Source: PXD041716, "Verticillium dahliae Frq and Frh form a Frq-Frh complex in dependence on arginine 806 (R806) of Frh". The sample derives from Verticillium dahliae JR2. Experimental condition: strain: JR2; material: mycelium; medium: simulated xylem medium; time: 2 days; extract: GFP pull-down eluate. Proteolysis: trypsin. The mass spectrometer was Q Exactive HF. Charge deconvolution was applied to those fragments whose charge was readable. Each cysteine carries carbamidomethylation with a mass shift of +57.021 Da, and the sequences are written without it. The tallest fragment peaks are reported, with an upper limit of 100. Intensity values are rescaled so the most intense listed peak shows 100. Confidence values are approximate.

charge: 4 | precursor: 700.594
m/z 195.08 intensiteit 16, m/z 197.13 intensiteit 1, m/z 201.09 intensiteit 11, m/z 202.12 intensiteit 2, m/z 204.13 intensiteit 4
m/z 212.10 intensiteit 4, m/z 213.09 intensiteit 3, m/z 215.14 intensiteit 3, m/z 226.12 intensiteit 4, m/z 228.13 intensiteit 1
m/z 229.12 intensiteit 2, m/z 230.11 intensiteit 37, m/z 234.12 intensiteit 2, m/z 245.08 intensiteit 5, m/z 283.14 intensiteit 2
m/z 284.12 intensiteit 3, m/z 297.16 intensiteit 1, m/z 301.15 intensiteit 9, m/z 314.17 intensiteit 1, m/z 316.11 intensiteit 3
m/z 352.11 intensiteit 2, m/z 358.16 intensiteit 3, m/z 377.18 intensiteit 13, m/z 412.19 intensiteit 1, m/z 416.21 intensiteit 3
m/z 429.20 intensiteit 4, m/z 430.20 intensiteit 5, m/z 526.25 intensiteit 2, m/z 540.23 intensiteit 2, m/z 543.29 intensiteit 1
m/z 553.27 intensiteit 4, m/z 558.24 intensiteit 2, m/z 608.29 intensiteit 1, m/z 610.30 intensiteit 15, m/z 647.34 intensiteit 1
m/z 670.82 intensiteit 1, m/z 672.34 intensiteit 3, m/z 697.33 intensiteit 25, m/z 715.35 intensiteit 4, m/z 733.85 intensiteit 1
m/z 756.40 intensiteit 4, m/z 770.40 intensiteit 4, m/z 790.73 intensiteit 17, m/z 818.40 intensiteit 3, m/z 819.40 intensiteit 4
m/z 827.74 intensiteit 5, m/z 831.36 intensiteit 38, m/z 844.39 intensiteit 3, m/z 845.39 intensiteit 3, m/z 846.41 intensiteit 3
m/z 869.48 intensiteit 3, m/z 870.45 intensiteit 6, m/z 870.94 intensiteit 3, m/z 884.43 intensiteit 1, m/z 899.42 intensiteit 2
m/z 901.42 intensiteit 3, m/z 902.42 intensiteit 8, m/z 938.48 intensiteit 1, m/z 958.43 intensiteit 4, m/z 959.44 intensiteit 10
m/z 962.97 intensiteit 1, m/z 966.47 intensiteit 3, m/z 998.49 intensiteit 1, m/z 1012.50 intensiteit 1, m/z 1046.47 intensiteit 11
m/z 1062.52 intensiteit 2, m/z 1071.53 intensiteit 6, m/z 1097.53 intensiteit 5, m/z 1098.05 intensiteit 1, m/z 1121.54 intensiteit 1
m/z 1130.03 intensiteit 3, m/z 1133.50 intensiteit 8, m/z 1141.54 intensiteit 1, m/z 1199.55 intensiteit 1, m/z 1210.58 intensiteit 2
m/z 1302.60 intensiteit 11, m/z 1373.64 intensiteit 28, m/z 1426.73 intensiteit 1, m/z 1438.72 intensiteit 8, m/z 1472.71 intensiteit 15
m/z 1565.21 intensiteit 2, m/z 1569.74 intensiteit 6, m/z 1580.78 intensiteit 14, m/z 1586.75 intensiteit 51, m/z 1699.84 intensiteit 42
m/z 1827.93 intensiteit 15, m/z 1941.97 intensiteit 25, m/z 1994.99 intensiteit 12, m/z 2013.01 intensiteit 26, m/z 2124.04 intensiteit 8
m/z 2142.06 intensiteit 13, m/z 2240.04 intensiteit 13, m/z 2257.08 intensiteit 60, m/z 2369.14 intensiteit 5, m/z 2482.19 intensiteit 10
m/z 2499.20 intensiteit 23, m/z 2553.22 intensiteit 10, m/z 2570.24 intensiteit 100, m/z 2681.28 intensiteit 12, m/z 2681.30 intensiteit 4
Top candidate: TQAEIDEANKINVASLRDPQNDSDR (confident, 99%)
Modifications: none; Bond coverage: 16 of 24; Protein: Cytochrome b-c1 complex subunit Rieske, mitochondrial (BJF96_g3603, A0A2J8D5G8); Residues whose order the peaks leave open: T1-Q2, L16-D18, P19-D22, S23-R25
Peak assignments:
ion	m/z
y23	2570.24
y20	2257.08
y14	1586.75
y15	1699.84
y7	831.36
b2	230.11
y12	1373.64
y18	2013.01
y17	1941.97
y22	2499.20
y21^3	790.73
y16	1827.93
y13	1472.71
y3	377.18
y20-NH3	2240.04
y19	2142.06
y18-H2O	1994.99
y24-NH3	2681.28
internal-AE	201.09
y11	1302.60
y23-NH3	2553.22
y22-NH3	2482.19
b3	301.15
y19-H2O	2124.04
y19^2	1071.53
y14-NH3	1569.74
b4	430.20
internal-DE	245.08
b2-H2O	212.10
internal-PQ	226.12
internal-AEID	429.20
internal-EID	358.16
b2-NH3	213.09
internal-DEA	316.11
b3-NH3	284.12
a2	202.12
internal-ID	229.12
y19-H2O^2	1062.52
b3-H2O	283.14
b5-NH3	526.25
internal-AEI	314.17
internal-IN	228.13
y17-NH3^2	962.97
y18-NH3^2	998.49
b13	1426.73
y10^2	608.29
b4-H2O	412.19